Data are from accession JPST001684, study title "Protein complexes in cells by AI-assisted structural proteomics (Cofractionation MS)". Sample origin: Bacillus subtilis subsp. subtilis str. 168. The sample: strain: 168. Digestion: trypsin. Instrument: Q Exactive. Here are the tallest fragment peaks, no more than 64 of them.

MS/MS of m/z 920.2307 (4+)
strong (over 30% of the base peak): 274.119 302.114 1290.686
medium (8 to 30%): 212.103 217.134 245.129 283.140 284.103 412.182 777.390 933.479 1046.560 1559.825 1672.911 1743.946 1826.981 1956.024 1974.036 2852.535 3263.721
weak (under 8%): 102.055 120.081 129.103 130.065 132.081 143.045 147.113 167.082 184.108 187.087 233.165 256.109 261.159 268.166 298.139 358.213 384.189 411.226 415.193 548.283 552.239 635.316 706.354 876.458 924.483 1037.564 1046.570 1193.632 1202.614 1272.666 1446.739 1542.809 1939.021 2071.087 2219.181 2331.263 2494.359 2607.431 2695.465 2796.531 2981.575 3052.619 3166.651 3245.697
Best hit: DWIPNAEGTSLYIRPFIIATEPFLGVAASHTYK, almost certain, 99%
Mods: none
Elemental formula: C173H257N41O48
Calculated monoisotopic mass: 3676.8930 Da
Mass error: +0.2 ppm
Intensity explained: 79%
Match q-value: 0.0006
From protein: Branched-chain-amino-acid aminotransferase 2 (ilvK, P39576)
Position in protein: 126-158
Organism: Bacillus subtilis
Neutral mass: 3676.894 Da
Peak assignments: [(102.055, "immonium E"), (120.081, "immonium F"), (129.103, "y(1)-H2O"), (147.113, "y(1)"), (184.108, "int(PN-CO)"), (212.103, "int(PN)"), (217.134, "int(PF-CO)"), (233.165, "int(FI-CO)"), (245.129, "int(PF)"), (261.159, "int(FI)"), (274.119, "a(2)"), (283.140, "int(PNA)"), (284.103, "b(2)-H2O"), (302.114, "b(2)"), (358.213, "int(PFI)"), (411.226, "y(3)"), (412.182, "int(PNAE)"), (415.193, "b(3)"), (548.283, "y(4)"), (635.316, "y(5)"), (706.354, "y(6)"), (777.390, "y(7)"), (876.458, "y(8)"), (933.479, "y(9)"), (1046.560, "y(10)"), (1193.632, "y(11)"), (1272.666, "y(12)-H2O"), (1290.686, "y(12)"), (1956.024, "b(17)-H2O"), (2331.263, "y(21)"), (2494.359, "y(22)"), (2607.431, "y(23)"), (2852.535, "y(26)"), (2981.575, "y(27)"), (3052.619, "y(28)"), (3166.651, "y(29)"), (3245.697, "y(30)-H2O"), (3263.721, "y(30)")]